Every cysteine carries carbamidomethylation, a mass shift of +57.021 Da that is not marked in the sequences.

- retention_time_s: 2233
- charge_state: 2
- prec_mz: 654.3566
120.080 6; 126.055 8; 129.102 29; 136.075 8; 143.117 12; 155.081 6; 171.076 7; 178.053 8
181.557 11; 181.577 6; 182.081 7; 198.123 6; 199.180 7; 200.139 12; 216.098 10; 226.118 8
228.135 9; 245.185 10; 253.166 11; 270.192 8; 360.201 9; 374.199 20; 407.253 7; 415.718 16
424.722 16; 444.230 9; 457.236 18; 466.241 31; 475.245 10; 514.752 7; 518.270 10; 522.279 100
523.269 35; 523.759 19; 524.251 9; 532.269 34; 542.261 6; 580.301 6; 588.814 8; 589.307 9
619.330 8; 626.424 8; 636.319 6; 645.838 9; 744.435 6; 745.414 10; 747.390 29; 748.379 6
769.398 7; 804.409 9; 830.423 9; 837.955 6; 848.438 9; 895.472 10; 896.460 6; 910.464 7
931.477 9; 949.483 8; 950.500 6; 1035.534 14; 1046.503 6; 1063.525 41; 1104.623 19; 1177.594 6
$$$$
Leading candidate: LRHDPQTTNLL
Assignment confidence: high, 99%
Also possible: nothing close
Formula: C56H94N18O18 | Monoisotopic mass: 1306.6993 Da | Intensity explained: 65% | Backbone bonds with an ion: 9 of 10 | From protein: CD81 antigen (CD81, P60033) | Measured neutral mass: 1306.699 Da
Explained peaks:
mz,ion
522.28,b4
1063.53,b9
523.27,b9-H2O 2+
532.27,b9 2+
466.24,b8-H2O 2+
747.39,b6
374.20,b6 2+
523.76,b9-NH3 2+
415.72,b7-H2O 2+
424.72,b7 2+
1035.53,a9
200.14,int. NL-CO
253.17,b2-NH3
475.25,b8 2+
216.10,int. TN
245.19,y2
931.48,b8-H2O
589.31,y10-NH3 2+
848.44,b7
645.84,precursor-NH3 2+
228.14,int. NL
830.42,b7-H2O
588.81,b10 2+
270.19,b2
619.33,b5
226.12,int. PQ
949.48,b8
407.25,b3
1046.50,b9-NH3
198.12,int. PQ-CO
1177.59,y10-NH3
580.30,b10-NH3 2+

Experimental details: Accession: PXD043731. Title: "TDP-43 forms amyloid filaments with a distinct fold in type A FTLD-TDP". The sample originates from Homo sapiens. The protease used was chymotrypsin. MS instrument: Orbitrap Eclipse | fragmentation: HCD.